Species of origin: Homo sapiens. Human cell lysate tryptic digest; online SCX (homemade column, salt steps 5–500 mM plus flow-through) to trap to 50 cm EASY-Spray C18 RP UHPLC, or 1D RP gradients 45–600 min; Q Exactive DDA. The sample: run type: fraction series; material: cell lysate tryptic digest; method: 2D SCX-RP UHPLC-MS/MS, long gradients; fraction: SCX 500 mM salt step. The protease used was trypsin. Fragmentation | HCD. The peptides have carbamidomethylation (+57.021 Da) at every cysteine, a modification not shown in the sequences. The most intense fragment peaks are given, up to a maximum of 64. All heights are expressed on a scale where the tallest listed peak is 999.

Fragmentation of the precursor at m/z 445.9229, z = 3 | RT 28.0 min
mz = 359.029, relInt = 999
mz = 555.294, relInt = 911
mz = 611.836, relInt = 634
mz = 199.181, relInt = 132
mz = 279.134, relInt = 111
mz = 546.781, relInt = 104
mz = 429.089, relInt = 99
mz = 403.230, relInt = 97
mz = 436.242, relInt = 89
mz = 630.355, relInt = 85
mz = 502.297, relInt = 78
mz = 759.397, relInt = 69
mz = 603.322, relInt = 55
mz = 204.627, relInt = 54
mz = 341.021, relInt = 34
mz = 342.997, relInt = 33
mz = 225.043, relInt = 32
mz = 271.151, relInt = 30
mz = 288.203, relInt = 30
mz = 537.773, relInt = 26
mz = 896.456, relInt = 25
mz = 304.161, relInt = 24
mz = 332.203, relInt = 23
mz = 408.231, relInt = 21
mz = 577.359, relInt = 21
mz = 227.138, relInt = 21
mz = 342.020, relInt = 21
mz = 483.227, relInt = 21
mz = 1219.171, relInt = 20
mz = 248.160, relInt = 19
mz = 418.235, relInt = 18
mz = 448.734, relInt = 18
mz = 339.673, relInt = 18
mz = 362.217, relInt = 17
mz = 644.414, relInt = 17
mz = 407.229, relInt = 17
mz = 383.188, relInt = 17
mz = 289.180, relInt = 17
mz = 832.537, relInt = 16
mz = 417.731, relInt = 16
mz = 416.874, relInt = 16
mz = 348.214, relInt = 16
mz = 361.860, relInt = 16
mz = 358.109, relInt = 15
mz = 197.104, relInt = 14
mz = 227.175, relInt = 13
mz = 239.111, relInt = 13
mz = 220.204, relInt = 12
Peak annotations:
304.161 y2
403.230 y3
502.297 y4
630.355 y5
759.397 y6
896.456 y7
448.734 y7++
555.294 y9++
611.836 y10++
227.175 b2
577.359 b5
289.180 b5++
417.731 b7++
546.781 y9-NH3++
603.322 y10-NH3++
199.181 a2
Shortlist:
#1 LLGRHEQVVER	near certain
PTMs: none | Precursor error: +3.7 ppm | Matched intensity: 55% | Taxon: Homo sapiens | Precursor neutral mass: 1334.747 Da | Order not fixed by the main ion series: G3-R4, E10-R11